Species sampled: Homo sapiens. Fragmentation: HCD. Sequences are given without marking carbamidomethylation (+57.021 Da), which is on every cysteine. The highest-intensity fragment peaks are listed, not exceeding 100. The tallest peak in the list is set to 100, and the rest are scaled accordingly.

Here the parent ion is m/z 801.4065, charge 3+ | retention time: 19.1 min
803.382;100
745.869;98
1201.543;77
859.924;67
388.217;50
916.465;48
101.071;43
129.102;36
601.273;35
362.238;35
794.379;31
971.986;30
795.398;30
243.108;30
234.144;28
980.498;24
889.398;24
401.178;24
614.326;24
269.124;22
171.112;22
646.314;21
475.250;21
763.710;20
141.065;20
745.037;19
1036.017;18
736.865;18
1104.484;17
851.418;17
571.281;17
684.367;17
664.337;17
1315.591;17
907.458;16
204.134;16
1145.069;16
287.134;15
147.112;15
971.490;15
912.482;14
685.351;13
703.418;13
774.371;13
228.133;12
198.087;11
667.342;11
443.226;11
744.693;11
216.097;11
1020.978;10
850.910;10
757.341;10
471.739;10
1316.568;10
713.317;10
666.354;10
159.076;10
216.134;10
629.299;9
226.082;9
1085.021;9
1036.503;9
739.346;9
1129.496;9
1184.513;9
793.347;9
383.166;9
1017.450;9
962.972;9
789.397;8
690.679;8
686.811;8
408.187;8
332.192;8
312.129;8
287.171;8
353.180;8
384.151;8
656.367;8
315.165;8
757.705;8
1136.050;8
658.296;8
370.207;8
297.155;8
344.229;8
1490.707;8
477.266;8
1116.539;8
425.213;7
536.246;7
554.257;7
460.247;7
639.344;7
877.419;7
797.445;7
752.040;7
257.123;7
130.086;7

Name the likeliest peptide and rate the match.
LGGSQQLLN[Deamidated]YKQEGRDHDKSK
Confidence: 99%
Alternatives: none in contention

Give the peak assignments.
147.112 (y1), 234.144 (y2), 362.238 (y3), 477.266 (y4), 614.326 (y5), 471.739 (y8(2+)), 664.337 (y11(2+)), 745.869 (y12(2+)), 803.382 (y13(2+)), 859.924 (y14(2+)), 916.465 (y15(2+)), 980.498 (y16(2+)), 1116.539 (y19(2+)), 1145.069 (y20(2+)), 763.710 (y20(3+)), 171.112 (b2), 228.133 (b3), 315.165 (b4), 443.226 (b5), 571.281 (b6), 684.367 (b7), 797.445 (b8), 912.482 (b9), 666.354 (b12(2+)), 1020.978 (b18(2+)), 1085.021 (b19(2+)), 129.102 (y1-18), 130.086 (y1-17), 216.134 (y2-18), 344.229 (y3-18), 736.865 (y12-18(2+)), 794.379 (y13-18(2+)), 850.910 (y14-18(2+)), 851.418 (y14-17(2+)), 907.458 (y15-18(2+)), 971.490 (y16-18(2+)), 971.986 (y16-17(2+)), 1036.017 (y17-17(2+)), 1136.050 (y20-18(2+)), 297.155 (b4-18), 425.213 (b5-18), 554.257 (b6-17), 667.342 (b7-17), 287.171 (a4), 656.367 (a7), 795.398 (parent-18(3+)), 198.087 (int SQ-18), 216.097 (int SQ), 257.123 (int QQ), 370.207 (int QQL), 401.178 (int GSQQ), 101.071 (imm(Q))